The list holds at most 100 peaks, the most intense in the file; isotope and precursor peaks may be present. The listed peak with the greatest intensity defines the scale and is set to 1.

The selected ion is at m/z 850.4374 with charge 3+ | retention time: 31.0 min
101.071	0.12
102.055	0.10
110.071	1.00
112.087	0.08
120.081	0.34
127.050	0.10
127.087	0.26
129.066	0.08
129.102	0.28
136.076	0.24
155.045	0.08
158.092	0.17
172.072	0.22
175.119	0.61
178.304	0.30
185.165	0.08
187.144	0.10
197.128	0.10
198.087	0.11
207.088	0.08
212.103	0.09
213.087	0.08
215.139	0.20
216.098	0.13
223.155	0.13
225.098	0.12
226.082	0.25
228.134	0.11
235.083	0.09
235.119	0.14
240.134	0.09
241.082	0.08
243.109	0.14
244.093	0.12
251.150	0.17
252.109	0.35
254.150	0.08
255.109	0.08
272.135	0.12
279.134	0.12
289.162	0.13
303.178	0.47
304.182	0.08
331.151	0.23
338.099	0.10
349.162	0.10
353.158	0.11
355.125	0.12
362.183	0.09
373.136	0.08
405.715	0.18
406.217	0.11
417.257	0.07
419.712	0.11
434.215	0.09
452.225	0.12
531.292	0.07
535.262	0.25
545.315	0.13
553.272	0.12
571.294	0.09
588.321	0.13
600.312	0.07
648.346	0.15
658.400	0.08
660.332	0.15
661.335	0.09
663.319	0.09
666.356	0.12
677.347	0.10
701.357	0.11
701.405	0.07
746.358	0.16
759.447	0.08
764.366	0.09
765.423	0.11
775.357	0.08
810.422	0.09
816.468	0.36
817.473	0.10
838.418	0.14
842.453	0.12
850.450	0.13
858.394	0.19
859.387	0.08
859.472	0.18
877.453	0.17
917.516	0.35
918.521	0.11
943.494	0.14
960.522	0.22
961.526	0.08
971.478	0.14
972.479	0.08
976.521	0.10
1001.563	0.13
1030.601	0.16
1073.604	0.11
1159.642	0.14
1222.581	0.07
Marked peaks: no ion series assigned
Shortlist: not identified
Neutral mass: 2548.290 Da

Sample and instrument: Species sampled: Scylla paramamosain. Protease: trypsin. Recorded with HCD fragmentation (instrument: Orbitrap Fusion Lumos).